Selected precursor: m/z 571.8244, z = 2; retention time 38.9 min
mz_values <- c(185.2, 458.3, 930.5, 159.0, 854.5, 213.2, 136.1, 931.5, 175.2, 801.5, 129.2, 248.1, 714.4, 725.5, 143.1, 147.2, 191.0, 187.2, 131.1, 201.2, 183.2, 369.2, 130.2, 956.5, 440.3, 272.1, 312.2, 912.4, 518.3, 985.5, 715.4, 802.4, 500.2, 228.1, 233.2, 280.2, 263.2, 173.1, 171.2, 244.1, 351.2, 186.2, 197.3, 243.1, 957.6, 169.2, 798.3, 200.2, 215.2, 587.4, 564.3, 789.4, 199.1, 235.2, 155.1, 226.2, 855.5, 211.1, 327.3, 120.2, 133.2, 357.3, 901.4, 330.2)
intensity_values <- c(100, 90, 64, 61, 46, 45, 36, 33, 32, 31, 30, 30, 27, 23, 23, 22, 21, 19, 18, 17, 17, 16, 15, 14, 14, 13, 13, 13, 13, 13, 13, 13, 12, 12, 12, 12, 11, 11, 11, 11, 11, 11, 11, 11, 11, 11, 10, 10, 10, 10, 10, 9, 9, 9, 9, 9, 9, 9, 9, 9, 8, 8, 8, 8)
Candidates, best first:
#1 VIESPVTIER, 65%
#2 VLESPVTIER, 30%
Mass alone cannot separate the I and L versions.
Observed mass: 1141.634 Da
Assignments (best match): y1 (175.2), y4 (518.3), y6 (714.4), y7 (801.5), y8 (930.5), b2 (213.2), y8-H2O (912.4), a2 (185.2), y6+i (715.4), y7+i (802.4), y8+i (931.5)

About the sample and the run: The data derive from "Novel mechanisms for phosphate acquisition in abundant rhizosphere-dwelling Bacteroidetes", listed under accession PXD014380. The specimen is from Flavobacterium sp. 316. Cleaved with trypsin. The peptides were measured on Orbitrap Fusion ETD. Fragments were measured at unit resolution, so match them within 0.5 m/z.